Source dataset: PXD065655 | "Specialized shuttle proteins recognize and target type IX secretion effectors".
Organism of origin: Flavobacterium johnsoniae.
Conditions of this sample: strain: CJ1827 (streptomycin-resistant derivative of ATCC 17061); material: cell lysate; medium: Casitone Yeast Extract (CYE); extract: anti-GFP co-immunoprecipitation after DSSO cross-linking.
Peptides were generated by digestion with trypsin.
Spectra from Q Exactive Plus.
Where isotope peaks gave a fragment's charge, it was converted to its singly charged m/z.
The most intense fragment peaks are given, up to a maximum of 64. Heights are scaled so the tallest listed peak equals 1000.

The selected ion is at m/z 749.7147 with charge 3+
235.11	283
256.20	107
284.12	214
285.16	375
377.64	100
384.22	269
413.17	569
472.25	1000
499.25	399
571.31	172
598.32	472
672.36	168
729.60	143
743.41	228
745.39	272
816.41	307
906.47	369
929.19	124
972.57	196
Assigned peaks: int YA = 235.11, int PGE = 284.12, b2 = 285.16, b3 = 384.22, int PGEE = 413.17, y4 = 472.25, b4 = 499.25, y5 = 571.31, b5 = 598.32, y6 = 672.36, y7 = 743.41, b6 = 745.39, b7 = 816.41, y8 = 906.47
Sequence: [Carbamidomethyl]-INVDVFAPGEEIYATVPNNK (favoured, 75%); alternatively something unlisted (outside chance, 25%)